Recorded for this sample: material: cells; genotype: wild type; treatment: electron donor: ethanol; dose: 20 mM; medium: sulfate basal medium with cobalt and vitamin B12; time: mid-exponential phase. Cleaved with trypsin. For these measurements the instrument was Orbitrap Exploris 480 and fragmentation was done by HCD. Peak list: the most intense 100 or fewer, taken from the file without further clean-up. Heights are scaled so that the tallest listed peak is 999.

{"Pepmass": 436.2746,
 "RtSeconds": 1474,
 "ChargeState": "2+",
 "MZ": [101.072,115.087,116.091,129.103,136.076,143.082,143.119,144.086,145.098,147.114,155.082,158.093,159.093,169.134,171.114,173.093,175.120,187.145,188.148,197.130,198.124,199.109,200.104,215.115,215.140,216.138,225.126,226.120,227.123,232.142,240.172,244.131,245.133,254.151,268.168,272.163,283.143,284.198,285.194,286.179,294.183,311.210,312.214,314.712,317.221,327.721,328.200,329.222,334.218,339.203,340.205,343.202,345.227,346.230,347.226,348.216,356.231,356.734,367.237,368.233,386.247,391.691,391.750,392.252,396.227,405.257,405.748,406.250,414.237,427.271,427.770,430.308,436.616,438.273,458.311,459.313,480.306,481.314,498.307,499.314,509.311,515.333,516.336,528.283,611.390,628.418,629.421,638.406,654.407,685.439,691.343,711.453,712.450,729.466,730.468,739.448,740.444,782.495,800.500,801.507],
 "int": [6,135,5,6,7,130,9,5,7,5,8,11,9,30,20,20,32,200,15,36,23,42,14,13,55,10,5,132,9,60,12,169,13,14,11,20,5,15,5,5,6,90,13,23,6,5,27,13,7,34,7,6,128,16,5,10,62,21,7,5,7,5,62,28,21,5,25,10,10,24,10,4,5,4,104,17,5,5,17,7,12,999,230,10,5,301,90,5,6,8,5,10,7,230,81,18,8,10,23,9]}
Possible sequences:
#1 AATLGILGR (prob. 99%)
Matched intensity: 89%
Source protein: Large ribosomal subunit protein uL3 (rplC, A0A4P6HMJ8)
Order not fixed by the main ion series: none
Explained peaks: 115.09 a2, 116.09 a2 iso1, 143.08 b2, 143.12 int. LG-CO, 144.09 b2 iso1, 145.10 int. AT-CO, 155.08 int. AT-H2O, 158.09 y1-NH3, 171.11 int. LG, 173.09 int. AT, 175.12 y1, 187.15 int. TL-CO, 188.15 int. TL-CO iso1, 197.13 int. TL-H2O, 215.12 y2-NH3, 215.14 int. TL, 216.14 a3, 226.12 b3-H2O, 227.12 b3-H2O iso1, 232.14 y2, 244.13 b3, 245.13 b3 iso1, 254.15 int. TLG-H2O, 268.17 int. ATL-H2O, 272.16 int. TLG, 284.20 int. LGI, 286.18 int. ATL, 314.71 y6++, 328.20 y3-NH3, 339.20 b4-H2O, 340.21 b4-H2O iso1, 343.20 int. ATLG, 345.23 y3, 346.23 y3 iso1, 356.23 y7-H2O++, 356.73 y7-H2O++ iso1, 391.75 y8-H2O++, 392.25 y8-H2O++ iso1, 396.23 b5-H2O, 414.24 b5, 427.27 p-H2O++, 427.77 p-H2O++ iso1, 458.31 y4, 459.31 y4 iso1, 498.31 y5-NH3, 499.31 y5-NH3 iso1, 509.31 b6-H2O, 515.33 y5, 516.34 y5 iso1, 611.39 y6-NH3, 628.42 y6, 629.42 y6 iso1, 711.45 y7-H2O, 712.45 y7-H2O iso1, 729.47 y7, 730.47 y7 iso1, 782.50 y8-H2O, 800.50 y8, 801.51 y8 iso1